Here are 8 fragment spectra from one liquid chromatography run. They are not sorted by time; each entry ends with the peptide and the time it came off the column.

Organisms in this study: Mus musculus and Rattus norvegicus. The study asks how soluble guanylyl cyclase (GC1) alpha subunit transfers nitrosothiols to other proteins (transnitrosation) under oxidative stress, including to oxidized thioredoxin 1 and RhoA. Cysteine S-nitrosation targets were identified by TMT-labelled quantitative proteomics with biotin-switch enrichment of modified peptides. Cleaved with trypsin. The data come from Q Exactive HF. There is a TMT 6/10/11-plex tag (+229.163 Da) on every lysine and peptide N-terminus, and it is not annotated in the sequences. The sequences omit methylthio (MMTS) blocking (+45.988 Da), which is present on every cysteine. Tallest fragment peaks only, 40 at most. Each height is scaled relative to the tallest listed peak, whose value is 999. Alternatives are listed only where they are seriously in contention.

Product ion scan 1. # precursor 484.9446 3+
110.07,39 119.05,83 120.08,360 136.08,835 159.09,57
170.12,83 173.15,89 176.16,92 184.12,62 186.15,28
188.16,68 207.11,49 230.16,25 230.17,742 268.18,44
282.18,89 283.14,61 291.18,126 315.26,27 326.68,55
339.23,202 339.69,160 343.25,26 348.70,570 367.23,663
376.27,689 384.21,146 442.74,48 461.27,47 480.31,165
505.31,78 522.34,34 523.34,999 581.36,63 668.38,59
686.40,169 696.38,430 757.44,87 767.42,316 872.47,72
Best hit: HLTDAYFK (confidence 0.99)
Peaks accounted for: y1 (376.27), y2 (523.34), y3 (686.40), y4 (757.44), y5 (872.47), b1 (367.23), b1++ (184.12), b2 (480.31), b3 (581.36), b3++ (291.18), b4 (696.38), b4++ (348.70), b5 (767.42), b5++ (384.21), b3-H2O++ (282.18), b4-H2O++ (339.69), a1 (339.23), imm(H) (110.07), imm(F) (120.08), imm(Y) (136.08), whole tag (230.17)
RT (min): 112.8

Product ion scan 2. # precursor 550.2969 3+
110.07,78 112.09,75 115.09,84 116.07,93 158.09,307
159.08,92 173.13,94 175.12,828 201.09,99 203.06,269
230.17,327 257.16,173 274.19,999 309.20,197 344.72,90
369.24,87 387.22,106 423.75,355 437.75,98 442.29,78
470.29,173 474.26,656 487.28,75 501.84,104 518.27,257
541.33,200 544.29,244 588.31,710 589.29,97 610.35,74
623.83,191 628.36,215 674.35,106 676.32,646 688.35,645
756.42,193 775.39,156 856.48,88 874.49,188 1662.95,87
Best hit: RTASAGTVSDAEVR (confidence 0.99)
Peaks accounted for: y1 (175.12), y2 (274.19), y4 (474.26), y5 (589.29), y6 (676.32), y7 (775.39), b6++ (387.22), b7 (874.49), b7++ (437.75), b8++ (487.28), b10++ (588.31), b11++ (623.83), b12++ (688.35), y1-NH3 (158.09), y2-NH3 (257.16), b2-NH3 (470.29), b3-NH3 (541.33), b4-NH3 (628.36), b6-NH3 (756.42), b7-H2O (856.48), precursor-H2O+++ (544.29), internal AS (159.08), internal AE (201.09), internal SD (203.06), imm(R-NH3) (112.09), whole tag (230.17)
RT (min): 51.7

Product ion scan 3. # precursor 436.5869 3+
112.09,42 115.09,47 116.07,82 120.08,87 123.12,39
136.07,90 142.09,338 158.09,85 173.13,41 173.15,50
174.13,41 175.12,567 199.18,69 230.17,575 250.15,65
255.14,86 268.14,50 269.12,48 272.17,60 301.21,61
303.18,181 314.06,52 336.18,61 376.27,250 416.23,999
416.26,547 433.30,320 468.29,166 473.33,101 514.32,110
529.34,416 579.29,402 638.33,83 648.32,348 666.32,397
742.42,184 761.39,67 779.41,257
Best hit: ADYSLILQR (confidence 0.99)
Peaks accounted for: y1 (175.12), y2 (303.18), y3 (416.26), y4 (529.34), b1 (301.21), b2 (416.23), b3 (579.29), b4 (666.32), b5 (779.41), y1-NH3 (158.09), b4-H2O (648.32), b5-H2O (761.39), a4 (638.33), imm(R-NH3) (112.09), imm(Y) (136.07), whole tag (230.17)
RT (min): 146.2

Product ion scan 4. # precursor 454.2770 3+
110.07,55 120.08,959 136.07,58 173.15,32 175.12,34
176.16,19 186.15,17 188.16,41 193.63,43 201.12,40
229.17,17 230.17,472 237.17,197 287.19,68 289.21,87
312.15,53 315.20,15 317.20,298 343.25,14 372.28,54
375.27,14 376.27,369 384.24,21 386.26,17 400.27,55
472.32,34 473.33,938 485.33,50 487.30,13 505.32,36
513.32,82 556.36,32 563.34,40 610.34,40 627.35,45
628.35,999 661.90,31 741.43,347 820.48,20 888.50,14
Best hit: SPVDLFPK (confidence 0.99)
Peaks accounted for: y1 (376.27), y2 (473.33), y2++ (237.17), b1 (317.20), b3 (513.32), b4 (628.35), b5 (741.43), b6 (888.50), b4-H2O (610.34), a1 (289.21), a2 (386.26), a3 (485.33), internal PVD (312.15), imm(F) (120.08), whole tag (230.17)
RT (min): 161.7

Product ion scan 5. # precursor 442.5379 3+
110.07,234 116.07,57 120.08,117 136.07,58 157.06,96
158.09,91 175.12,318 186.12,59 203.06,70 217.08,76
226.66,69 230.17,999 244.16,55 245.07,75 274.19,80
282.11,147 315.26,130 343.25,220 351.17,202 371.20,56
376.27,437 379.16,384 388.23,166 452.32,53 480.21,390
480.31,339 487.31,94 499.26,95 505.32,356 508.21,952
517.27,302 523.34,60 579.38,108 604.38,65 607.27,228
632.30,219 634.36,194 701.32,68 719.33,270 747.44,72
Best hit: CEVSDENVR (confidence 0.99)
Peaks accounted for: y1 (175.12), y2 (274.19), y3 (388.23), y4 (517.27), y5 (632.30), y6 (719.33), b1 (379.16), b2 (508.21), b3 (607.27), y1-NH3 (158.09), y3-NH3 (371.20), y4-H2O (499.26), y6-H2O (701.32), a1 (351.17), a2 (480.21), internal SD (203.06), internal DE-CO (217.08), internal DE (245.07), whole tag (230.17)
RT (min): 95.3

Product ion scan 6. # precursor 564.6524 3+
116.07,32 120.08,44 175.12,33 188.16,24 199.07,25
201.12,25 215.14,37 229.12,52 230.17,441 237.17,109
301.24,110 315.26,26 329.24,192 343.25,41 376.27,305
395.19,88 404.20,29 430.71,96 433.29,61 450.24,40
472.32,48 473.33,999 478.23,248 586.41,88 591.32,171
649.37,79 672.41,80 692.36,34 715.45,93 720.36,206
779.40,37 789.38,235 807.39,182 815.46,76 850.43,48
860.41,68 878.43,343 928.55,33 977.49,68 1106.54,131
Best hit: VCLESAVELPK (confidence 0.99)
Peaks accounted for: y1 (376.27), y2 (473.33), y2++ (237.17), y3 (586.41), y4 (715.45), b1 (329.24), b2 (478.23), b3 (591.32), b4 (720.36), b5 (807.39), b6 (878.43), b7 (977.49), b8 (1106.54), b5-H2O (789.38), b6-H2O (860.41), a1 (301.24), a2 (450.24), a4 (692.36), a5 (779.40), a6 (850.43), internal VE-CO (201.12), internal VE (229.12), whole tag (230.17)
RT (min): 167.0

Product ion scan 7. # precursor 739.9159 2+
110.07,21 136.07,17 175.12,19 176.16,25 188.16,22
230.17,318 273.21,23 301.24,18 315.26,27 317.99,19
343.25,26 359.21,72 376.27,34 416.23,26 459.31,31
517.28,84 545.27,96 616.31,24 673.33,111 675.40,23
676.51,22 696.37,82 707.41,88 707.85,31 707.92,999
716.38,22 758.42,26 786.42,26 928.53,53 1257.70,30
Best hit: EGEAGIAVM[Oxidation]K (confidence 0.99)
Peaks accounted for: y1 (376.27), b1 (359.21), b2 (416.23), b3 (545.27), b4 (616.31), b5 (673.33), b6 (786.42), y2-CH4SO (459.31), y4-H2O (675.40), a3 (517.28), a6 (758.42), precursor-CH4SO++ (707.92), whole tag (230.17)
RT (min): 101.5

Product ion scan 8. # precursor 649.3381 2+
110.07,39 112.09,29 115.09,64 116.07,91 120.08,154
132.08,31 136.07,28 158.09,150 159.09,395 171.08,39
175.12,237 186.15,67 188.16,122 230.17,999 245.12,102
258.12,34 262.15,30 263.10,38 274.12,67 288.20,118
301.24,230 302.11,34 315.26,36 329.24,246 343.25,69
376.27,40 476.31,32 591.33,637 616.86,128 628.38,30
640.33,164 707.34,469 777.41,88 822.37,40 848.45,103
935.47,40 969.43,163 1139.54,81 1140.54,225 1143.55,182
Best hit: VFDWASTSR (confidence 0.99)
Peaks accounted for: y1 (175.12), y2 (262.15), y6 (707.34), y7 (822.37), y8 (969.43), b1 (329.24), b2 (476.31), b3 (591.33), b4 (777.41), b5 (848.45), b6 (935.47), y1-NH3 (158.09), y2-NH3 (245.12), a1 (301.24), precursor-H2O++ (640.33), internal WA (258.12), internal FD (263.10), internal DW-CO (274.12), internal DW (302.11), imm(R-NH3) (112.09), imm(F) (120.08), imm(W) (159.09), whole tag (230.17)
RT (min): 151.1